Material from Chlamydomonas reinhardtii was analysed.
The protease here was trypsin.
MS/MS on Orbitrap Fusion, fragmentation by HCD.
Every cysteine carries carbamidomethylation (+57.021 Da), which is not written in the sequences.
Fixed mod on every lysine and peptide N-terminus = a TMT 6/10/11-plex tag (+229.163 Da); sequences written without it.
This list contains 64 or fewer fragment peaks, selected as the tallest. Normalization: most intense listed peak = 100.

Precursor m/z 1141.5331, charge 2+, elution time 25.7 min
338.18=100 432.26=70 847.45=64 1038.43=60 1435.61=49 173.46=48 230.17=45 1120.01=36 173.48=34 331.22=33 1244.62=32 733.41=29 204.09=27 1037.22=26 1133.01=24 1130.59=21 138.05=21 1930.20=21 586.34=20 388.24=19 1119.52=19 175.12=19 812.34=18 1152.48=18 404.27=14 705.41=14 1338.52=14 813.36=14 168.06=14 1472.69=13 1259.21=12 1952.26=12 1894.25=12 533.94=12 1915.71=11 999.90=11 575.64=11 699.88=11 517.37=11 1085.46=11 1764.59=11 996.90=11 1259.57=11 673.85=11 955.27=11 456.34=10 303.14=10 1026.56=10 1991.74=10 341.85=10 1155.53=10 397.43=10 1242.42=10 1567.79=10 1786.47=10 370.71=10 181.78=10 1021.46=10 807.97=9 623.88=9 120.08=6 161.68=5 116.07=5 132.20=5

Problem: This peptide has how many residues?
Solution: 17 amino acid residues.

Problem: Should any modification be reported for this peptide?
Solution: No, none.

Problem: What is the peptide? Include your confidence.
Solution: TTPGFNPWNPETEEDYR [high, 99%]

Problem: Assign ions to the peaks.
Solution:
* 338.18 = y2
* 432.26 = b2
* 847.45 = b6
* 1038.43 = y8
* 1435.61 = y11
* 230.17 = tag ion
* 331.22 = b1
* 1244.62 = b9
* 733.41 = b5
* 1133.01 = parent-NH3^2
* 1130.59 = b8
* 586.34 = b4
* 175.12 = y1
* 812.34 = y6
* 1152.48 = y9
* 404.27 = a2
* 705.41 = a5
* 120.08 = immonium F

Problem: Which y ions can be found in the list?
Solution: y1, y2, y6, y8, y9 and y11.

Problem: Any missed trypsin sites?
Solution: Count: 0.

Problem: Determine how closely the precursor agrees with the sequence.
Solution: The error is +1.1 ppm relative to the theoretical m/z of 1141.5318.

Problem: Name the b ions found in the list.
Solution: b1, b2, b4, b5, b6, b8 and b9.